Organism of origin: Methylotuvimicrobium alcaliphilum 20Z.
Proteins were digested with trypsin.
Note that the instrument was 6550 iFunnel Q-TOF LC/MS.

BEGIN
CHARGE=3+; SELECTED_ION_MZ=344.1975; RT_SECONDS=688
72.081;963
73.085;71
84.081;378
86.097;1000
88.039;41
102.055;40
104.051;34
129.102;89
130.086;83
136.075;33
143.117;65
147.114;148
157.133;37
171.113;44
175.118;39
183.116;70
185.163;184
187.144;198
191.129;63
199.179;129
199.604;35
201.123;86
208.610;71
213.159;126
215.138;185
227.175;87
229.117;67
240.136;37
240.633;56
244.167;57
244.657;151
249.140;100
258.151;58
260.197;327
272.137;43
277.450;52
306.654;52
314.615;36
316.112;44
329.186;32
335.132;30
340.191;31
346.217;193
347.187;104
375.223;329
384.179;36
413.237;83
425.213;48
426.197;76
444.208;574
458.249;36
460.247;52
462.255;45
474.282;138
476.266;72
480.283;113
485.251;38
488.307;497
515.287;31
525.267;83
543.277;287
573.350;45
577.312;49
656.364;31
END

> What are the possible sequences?
KADEVLDLK (prob. 99%)

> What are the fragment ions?
ion	m/z
imm. V	72.081
imm. V 13C	73.085
imm. K-NH3	84.081
imm. L/I	86.097
imm. D	88.039
imm. E	102.055
y1-H2O	129.102
y1-NH3	130.086
y1	147.114
int. VL-CO	185.163
int. EV-CO	201.123
int. VL	213.159
int. EV	229.117
y4++	244.657
y2	260.197
int. ADE	316.112
y3	375.223
b4-H2O	426.197
b4	444.208
y4	488.307
b5-H2O	525.267
b5	543.277
b6	656.364

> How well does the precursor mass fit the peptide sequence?
That is an error of 0.0 ppm, since the calculated m/z is 344.1975.

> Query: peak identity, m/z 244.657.
The signal at m/z 244.657 corresponds to y4++, namely the last 4 residues (LDLK), charge 2+.

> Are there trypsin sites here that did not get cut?
It contains 1, located after K1.

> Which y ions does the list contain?
y1, y2, y3 and y4.